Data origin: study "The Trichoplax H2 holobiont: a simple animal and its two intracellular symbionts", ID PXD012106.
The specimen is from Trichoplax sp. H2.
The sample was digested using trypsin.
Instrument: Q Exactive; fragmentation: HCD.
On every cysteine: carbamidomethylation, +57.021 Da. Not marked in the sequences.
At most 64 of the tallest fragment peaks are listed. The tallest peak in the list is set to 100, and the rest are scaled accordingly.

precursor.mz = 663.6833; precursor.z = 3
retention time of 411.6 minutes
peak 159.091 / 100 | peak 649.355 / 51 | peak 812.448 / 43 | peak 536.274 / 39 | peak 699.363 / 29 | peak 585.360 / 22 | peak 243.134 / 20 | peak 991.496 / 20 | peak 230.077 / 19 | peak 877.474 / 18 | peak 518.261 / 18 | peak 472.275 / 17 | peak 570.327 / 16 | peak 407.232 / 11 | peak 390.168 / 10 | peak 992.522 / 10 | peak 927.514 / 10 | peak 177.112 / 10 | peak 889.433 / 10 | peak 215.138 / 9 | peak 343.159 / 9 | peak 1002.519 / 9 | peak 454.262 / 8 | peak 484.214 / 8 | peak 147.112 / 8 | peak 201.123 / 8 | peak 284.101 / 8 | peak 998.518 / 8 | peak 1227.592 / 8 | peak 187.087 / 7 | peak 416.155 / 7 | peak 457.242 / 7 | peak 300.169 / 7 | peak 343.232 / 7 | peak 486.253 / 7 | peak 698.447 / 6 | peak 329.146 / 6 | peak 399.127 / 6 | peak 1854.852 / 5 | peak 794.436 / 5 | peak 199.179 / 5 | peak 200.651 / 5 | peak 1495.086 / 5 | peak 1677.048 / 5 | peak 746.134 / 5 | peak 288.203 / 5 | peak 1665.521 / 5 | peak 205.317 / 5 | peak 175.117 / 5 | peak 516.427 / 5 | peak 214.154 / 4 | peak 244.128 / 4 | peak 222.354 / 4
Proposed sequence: KDNVLELWNDLIEM(+15.99)IK, 99%
Modifications: oxidation on M14
Formula: C89H145N21O28S
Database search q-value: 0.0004
From protein: Spectrin beta chain (TRIADDRAFT_32414, B3SAT8)
Position in protein: 479-494
Precursor neutral mass: 1988.028 Da
Order taken from the database: K1-D2, N3-V4, M14-I15
Fragment assignments: 159.091 = imm(W), 649.355 = y(5), 812.448 = b(7), 536.274 = y(4), 699.363 = b(6), 585.360 = y(5)-CH4SO, 243.134 = internal LE, 991.496 = y(8), 230.077 = internal DN, 877.474 = y(7), 518.261 = y(4)-H2O, 472.275 = y(4)-CH4SO, 570.327 = b(5), 407.232 = y(3), 390.168 = internal IEM(+15.99), 927.514 = y(8)-CH4SO, 215.138 = internal LE-CO, 343.159 = internal NDL, 147.112 = y(1), 998.518 = b(8), 1227.592 = b(10), 416.155 = internal WND, 457.242 = b(4), 300.169 = internal LW, 343.232 = y(3)-CH4SO, 329.146 = internal DNV, 794.436 = b(7)-H2O, 244.128 = b(2)